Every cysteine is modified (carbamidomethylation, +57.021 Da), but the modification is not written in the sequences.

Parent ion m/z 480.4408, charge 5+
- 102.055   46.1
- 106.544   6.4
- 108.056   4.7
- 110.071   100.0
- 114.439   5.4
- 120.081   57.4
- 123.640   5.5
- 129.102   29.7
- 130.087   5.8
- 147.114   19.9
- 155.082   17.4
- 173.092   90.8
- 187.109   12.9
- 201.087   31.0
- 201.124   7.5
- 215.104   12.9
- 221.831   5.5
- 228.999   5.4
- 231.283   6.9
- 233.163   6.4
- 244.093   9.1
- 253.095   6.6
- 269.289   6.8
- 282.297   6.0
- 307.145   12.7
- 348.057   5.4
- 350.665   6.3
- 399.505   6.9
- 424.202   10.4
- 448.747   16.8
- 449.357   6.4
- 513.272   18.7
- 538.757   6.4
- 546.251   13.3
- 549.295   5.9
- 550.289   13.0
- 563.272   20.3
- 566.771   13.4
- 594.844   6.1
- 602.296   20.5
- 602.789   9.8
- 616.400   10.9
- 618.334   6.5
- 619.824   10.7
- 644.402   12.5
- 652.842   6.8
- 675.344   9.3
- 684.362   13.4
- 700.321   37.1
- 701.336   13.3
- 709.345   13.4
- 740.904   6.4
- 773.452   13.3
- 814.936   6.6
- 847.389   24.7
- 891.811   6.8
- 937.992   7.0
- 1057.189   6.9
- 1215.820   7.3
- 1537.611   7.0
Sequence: AEVRLQFHDVAGDIFHQQCK - high
Elemental formula: C105H160N32O31S | Calculated mass: 2397.1648 Da | Mass error: +1.2 ppm | Intensity explained: 63% | Protein match: Glucose-6-phosphate 1-dehydrogenase (G6PD, P11413) | Location: 367-386 | Taxon: Homo sapiens | Observed mass: 2397.168 Da | Order not shown by the fragments: A1-E2, V3-H8, D9-V10, G12-I14
Assigned peaks: 102.055 imm(E) | 110.071 imm(H) | 120.081 imm(F) | 129.102 y1-H2O | 130.087 y1-NH3 | 147.114 y1 | 173.092 a2 | 187.109 internal-DV-CO | 201.087 b2 | 215.104 internal-DV | 244.093 internal-AGD | 253.095 internal-HD | 307.145 y2 | 350.665 y5²⁺ | 424.202 y6²⁺ | 563.272 y4 | 566.771 y9²⁺ | 602.296 y10²⁺ | 700.321 y5 | 709.345 y12²⁺ | 847.389 y6

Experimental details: Organism: Homo sapiens. enzyme=trypsin. Ions fragmented via HCD.